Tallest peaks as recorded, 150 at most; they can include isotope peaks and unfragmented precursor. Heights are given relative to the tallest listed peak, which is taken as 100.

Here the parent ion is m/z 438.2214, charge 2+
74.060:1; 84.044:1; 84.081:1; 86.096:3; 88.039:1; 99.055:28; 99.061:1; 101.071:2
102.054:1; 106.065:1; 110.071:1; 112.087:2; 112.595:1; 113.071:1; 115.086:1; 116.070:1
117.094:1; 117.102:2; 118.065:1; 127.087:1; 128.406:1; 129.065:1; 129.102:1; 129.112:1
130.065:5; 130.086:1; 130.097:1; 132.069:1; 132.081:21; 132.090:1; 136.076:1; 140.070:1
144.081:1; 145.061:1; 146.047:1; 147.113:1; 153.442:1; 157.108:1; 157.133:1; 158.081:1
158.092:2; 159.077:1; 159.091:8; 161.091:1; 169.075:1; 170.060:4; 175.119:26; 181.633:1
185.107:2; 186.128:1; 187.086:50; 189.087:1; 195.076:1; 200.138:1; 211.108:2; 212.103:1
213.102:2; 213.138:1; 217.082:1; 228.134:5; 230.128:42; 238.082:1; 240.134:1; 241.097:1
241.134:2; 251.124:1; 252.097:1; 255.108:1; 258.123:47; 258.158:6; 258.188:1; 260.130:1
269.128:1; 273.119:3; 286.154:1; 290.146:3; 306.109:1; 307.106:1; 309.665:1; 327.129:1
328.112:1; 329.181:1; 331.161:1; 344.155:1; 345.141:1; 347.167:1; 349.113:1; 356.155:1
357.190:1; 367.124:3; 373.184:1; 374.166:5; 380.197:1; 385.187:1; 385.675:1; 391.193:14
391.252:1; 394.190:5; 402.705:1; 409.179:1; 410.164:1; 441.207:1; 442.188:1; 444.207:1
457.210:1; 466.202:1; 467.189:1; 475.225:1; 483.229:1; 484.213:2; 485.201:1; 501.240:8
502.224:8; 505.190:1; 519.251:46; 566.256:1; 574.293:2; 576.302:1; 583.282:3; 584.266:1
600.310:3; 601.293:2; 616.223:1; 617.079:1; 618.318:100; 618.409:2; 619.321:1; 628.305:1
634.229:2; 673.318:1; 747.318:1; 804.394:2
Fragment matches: 175.119 -> y1, 290.146 -> y2, 391.193 -> y3, 519.251 -> y4, 260.130 -> y4 2+, 618.318 -> y5, 309.665 -> y5 2+, 804.394 -> y6, 402.705 -> y6 2+, 258.123 -> b2, 357.190 -> b3, 157.108 -> y1-H2O, 158.092 -> y1-NH3, 273.119 -> y2-NH3, 373.184 -> y3-H2O, 374.166 -> y3-NH3, 501.240 -> y4-H2O, 502.224 -> y4-NH3, 251.124 -> y4-H2O 2+, 600.310 -> y5-H2O, 601.293 -> y5-NH3, 394.190 -> y6-NH3 2+, 230.128 -> a2, 189.087 -> int(TD-CO), 200.138 -> int(VQ-CO), 217.082 -> int(TD), 228.134 -> int(VQ), 258.158 -> int(WV-CO), 286.154 -> int(WV), 327.129 -> int(QTD-H2O), 329.181 -> int(VQT), 345.141 -> int(QTD), 444.207 -> int(VQTD), 74.060 -> immonium T, 84.044 -> immonium Q-NH3, 88.039 -> immonium D, 101.071 -> immonium Q, 112.087 -> immonium R-NH3, 129.112 -> immonium R, 159.091 -> immonium W, 619.321 -> y5 iso1
Peptide matches:
* AWVQTDR (99%)
Elemental formula: C38H58N12O12 | Mass error: -1.7 ppm | Matched intensity: 66% | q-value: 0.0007 | Measured neutral mass: 874.428 Da | Termini: one end was not made by the enzyme

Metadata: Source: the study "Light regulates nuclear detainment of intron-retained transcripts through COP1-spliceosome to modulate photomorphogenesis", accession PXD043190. In terms of species, the sample is from Arabidopsis thaliana. The protease used was trypsin. Fragmentation: HCD; instrument: Orbitrap Fusion.